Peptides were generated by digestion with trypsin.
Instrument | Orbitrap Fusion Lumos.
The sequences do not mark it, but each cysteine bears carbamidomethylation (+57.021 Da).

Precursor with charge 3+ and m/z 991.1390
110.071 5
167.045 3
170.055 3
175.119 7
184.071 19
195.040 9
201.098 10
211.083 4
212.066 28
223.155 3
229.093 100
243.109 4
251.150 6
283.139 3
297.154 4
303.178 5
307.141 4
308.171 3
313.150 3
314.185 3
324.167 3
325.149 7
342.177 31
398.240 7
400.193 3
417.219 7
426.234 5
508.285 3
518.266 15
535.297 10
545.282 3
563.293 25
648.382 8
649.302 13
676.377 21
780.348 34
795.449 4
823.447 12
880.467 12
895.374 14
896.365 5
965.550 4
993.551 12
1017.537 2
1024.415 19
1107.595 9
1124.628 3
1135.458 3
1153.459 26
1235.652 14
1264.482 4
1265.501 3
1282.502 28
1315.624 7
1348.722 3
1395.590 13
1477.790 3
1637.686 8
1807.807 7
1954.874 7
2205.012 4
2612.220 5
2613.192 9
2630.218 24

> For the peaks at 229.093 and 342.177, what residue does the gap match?
The gap amounts to 113.084; the matching residue is leucine or isoleucine (L/I) at residue mass 113.084.

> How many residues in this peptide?
26 amino acid residues.

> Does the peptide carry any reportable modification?
No.

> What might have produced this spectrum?
- NNIPASGLHLFGINQLEEEDMMTNQR | 99%

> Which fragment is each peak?
| m/z | ion |
|---|---|
| 110.07 | Imm-H |
| 175.12 | y1 |
| 201.10 | a2 |
| 211.08 | b2-H2O |
| 212.07 | b2-NH3 |
| 223.16 | int LH-CO |
| 229.09 | b2 |
| 243.11 | int NQ |
| 251.15 | int LH |
| 303.18 | y2 |
| 308.17 | int GLH |
| 313.15 | int PASG |
| 314.19 | a3 |
| 324.17 | b3-H2O |
| 325.15 | b3-NH3 |
| 342.18 | b3 |
| 400.19 | y3-NH3 |
| 417.22 | y3 |
| 426.23 | int PASGL |
| 518.27 | y4 |
| 563.29 | int PASGLH |
| 649.30 | y5 |
| 780.35 | y6 |
| 895.37 | y7 |
| 1017.54 | b10 |
| 1024.42 | y8 |
| 1135.46 | y9-H2O |
| 1153.46 | y9 |
| 1264.48 | y10-H2O |
| 1282.50 | y10 |
| 1315.62 | y23++ |
| 1395.59 | y11 |
| 1637.69 | y13 |
| 1807.81 | y15 |
| 1954.87 | y16 |
| 2205.01 | y18 |
| 2612.22 | y23-H2O |
| 2613.19 | y23-NH3 |
| 2630.22 | y23 |